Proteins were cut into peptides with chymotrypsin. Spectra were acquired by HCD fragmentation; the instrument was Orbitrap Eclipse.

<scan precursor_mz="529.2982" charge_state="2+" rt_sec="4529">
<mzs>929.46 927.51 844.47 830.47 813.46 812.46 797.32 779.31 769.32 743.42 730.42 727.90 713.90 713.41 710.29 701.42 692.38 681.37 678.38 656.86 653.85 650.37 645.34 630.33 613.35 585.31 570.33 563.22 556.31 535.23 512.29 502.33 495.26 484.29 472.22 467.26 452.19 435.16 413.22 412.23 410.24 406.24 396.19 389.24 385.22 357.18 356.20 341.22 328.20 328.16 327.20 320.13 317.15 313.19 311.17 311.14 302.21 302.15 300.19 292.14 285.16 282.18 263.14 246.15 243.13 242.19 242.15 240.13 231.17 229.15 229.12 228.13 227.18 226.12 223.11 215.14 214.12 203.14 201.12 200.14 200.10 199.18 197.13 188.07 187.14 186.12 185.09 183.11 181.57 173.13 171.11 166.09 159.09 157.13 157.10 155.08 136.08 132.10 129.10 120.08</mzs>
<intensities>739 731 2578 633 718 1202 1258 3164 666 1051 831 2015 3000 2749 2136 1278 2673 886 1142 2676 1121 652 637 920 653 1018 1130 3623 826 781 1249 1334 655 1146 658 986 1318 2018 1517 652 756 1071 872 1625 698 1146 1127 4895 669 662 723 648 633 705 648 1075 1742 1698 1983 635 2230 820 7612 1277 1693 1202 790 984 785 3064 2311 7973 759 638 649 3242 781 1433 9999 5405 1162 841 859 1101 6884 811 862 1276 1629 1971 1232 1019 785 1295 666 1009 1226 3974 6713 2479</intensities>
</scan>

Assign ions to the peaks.
| m/z | ion |
|---|---|
| 132.10 | y1 |
| 201.12 | a2 |
| 229.12 | b2 |
| 243.13 | y2-H2O |
| 357.18 | b3 |
| 389.24 | y3 |
| 406.24 | y7-H2O(2+) |
| 502.33 | y4 |
| 613.35 | y5-NH3 |
| 701.42 | y6 |

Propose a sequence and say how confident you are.
1. DLQAQLKEL [98%]

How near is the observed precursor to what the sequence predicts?
The m/z should be 529.2980 in theory, so the error is +0.3 ppm.